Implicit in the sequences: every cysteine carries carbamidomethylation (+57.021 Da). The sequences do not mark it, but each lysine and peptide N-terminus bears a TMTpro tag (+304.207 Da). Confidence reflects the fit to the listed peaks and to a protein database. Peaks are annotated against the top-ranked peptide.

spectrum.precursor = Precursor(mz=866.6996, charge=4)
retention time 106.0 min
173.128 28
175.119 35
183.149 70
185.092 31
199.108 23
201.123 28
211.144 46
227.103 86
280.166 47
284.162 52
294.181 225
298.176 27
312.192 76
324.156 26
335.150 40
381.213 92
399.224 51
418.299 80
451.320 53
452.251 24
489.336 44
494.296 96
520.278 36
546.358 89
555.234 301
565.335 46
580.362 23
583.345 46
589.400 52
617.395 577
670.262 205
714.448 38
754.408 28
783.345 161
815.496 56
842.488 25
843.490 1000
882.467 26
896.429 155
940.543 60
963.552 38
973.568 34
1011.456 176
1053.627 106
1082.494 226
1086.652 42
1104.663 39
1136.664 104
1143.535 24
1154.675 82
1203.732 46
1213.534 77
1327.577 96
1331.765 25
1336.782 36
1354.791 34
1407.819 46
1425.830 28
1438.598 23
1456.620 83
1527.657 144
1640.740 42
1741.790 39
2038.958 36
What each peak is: 175.119 y1; 335.150 y2; 555.234 y4; 670.262 y5; 783.345 y6; 896.429 y7; 1011.456 y8; 1082.494 y9; 1213.534 y10; 1327.577 y11; 1456.620 y12; 1527.657 y13; 1640.740 y14; 1741.790 y15; 2038.958 y18; 418.299 b1; 489.336 b2; 546.358 b3; 617.395 b4; 714.448 b5; 843.490 b6; 940.543 b7; 1053.627 b8; 1154.675 b9; 1354.791 b11; 1425.830 b12; 1438.598 y12-H2O; 1136.664 b9-H2O; 1336.782 b11-H2O; 1407.819 b12-H2O; 589.400 a4; 815.496 a6; 173.128 int(TV-CO); 183.149 int(PL-CO); 185.092 int(PS); 199.108 int(PE-CO); 201.123 int(TV); 211.144 int(PL); 227.103 int(PE); 280.166 int(PSL-H2O); 294.181 int(PLT-H2O); 298.176 int(PSL); 312.192 int(PLT); 324.156 int(PEP); 399.224 int(PSLT); 583.345 int(PLTVTA)
Candidate: IAGAPEPLTVTAPSLTIAENMADLIDGYCR
Confidence in the match: 0.99
Mods: only the fixed ones; Formula: C145[13C]7H248N36[15N]2O49S2; Precursor error: -0.2 ppm; Bond coverage: 25 of 29; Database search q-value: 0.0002; Protein match: Focal adhesion kinase 1 (Ptk2, O35346); Location: 320-349; Protein's organism: Rattus norvegicus; Order not shown by the fragments: V10-T11, P13-L15, G27-Y28

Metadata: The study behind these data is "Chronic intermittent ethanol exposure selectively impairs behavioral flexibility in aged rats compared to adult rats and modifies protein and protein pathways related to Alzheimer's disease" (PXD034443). The material is from Rattus norvegicus. Sample conditions: material: hippocampus; time: aged (70 weeks old at start); tmt mix: ethanol gavage and water gavage rats; fraction: 4. The proteins underwent trypsin digestion. The mass spectrometer used for acquisition was Q Exactive HF.